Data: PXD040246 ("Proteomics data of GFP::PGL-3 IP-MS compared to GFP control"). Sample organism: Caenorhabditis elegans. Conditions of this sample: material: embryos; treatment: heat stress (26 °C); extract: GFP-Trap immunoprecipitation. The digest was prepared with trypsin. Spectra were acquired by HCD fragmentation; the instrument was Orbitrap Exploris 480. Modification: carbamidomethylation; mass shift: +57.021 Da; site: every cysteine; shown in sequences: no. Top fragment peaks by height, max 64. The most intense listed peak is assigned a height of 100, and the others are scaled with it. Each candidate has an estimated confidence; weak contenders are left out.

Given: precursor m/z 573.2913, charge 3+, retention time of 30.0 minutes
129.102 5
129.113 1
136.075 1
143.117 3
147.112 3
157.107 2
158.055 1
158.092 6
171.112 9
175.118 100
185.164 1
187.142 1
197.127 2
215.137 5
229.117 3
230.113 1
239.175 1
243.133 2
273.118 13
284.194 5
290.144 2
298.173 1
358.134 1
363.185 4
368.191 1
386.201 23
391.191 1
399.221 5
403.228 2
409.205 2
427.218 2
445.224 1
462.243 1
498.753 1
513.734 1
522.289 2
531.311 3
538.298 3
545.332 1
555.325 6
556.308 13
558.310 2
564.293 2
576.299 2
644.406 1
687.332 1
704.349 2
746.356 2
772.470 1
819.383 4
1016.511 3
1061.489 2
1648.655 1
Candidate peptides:
1. ELTTLVNQDQNVSEK - fairly high
Mass error: -0.5 ppm | Matched intensity: 13% | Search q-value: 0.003
Fragment matches: 129.102 y1-H2O, 147.112 y1, 215.137 a2, 243.133 b2, 363.185 y3, 427.218 b4-H2O, 445.224 b4, 558.310 b5, 576.299 y5, 687.332 y6-NH3, 704.349 y6, 819.383 y7, 1061.489 y9